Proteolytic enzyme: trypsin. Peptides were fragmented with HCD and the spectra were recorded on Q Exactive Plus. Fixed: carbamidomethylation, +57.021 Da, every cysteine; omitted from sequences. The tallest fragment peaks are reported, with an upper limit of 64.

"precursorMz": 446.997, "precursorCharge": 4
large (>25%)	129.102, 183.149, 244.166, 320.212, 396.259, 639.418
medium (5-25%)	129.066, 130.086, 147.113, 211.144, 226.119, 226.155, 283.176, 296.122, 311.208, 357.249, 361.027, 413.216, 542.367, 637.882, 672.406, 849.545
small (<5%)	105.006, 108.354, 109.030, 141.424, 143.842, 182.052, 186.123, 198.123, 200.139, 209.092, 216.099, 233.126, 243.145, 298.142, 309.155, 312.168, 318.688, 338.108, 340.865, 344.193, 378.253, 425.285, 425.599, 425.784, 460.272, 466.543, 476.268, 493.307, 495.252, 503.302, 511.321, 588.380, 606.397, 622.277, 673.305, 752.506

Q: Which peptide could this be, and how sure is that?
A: TNKS(+79.97)PEAKPLPGKLPK
Confidence: secure, 99%

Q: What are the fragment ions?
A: 147.113 y1, 244.166 y2, 357.249 y3, 542.367 y5, 639.418 y6, 320.212 y6(2+), 752.506 y7, 849.545 y8, 425.285 y8(2+), 425.599 y12(3+), 216.099 b2, 344.193 b3, 129.102 y1-H2O, 130.086 y1-NH3, 226.155 y2-H2O, 672.406 y13-H3PO4(2+), 413.216 b4-H3PO4, 283.176 PGK internal, 298.142 PEA internal, 396.259 LPGK internal, 606.397 PLPGKL internal

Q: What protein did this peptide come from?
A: 28S rRNA (cytosine(4447)-C(5))-methyltransferase (NOP2, P46087), residues 64 to 79.

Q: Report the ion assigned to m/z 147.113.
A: Ion y1 is the peak at m/z 147.113: the last residue (K), charge 1+.

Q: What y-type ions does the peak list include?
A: y1, y2, y3, y5, y6, y7, y8 and y12.